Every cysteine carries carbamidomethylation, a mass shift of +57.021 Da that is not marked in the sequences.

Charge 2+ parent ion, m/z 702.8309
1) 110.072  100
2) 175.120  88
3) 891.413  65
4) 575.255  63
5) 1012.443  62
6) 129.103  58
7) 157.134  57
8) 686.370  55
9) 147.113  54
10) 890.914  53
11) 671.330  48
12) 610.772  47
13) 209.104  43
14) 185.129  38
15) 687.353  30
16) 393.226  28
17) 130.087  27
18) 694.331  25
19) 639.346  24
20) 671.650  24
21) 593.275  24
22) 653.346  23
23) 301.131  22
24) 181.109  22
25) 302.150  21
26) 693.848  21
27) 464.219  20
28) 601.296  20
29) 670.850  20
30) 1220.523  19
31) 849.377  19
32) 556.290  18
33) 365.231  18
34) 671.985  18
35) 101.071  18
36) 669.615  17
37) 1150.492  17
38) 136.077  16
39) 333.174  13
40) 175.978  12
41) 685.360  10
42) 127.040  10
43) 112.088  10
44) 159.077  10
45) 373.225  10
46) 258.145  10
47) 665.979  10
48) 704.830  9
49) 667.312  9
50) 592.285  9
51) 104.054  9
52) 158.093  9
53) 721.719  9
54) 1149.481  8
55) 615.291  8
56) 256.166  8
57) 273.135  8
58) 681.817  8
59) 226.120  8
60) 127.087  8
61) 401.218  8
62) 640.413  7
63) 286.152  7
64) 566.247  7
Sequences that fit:
- AIAHYEQQMGQ[+0.9840]K [99%]
Elemental formula: C60H93N17O20S | Mass error: -2.2 ppm | Matched intensity: 53% | Bond coverage: 9 of 11
Marked peaks: 101.07 [imm Q]; 104.05 [imm M]; 110.07 [imm H]; 129.10 [y1-H2O]; 130.09 [y1-NH3]; 136.08 [imm Y]; 147.11 [y1]; 157.13 [a2]; 181.11 [internal AH-CO]; 185.13 [b2]; 209.10 [internal AH]; 256.17 [b3]; 258.15 [y2-H2O]; 273.14 [internal HY-CO]; 301.13 [internal HY]; 333.17 [y3]; 365.23 [a4]; 393.23 [b4]; 464.22 [y4]; 556.29 [b5]; 566.25 [y9-H2O^2]; 575.26 [y9^2]; 592.29 [y5]; 610.77 [y10^2]; 667.31 [y11^2]; 694.33 [precursor-NH3^2]; 849.38 [y7]; 1012.44 [y8]

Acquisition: The biological source of the sample is Homo sapiens. Sample conditions: material: cells; extract: HLA class I bound peptides (immunoprecipitation); fraction: SCX fraction 2. Peptide fragmentation: HCD.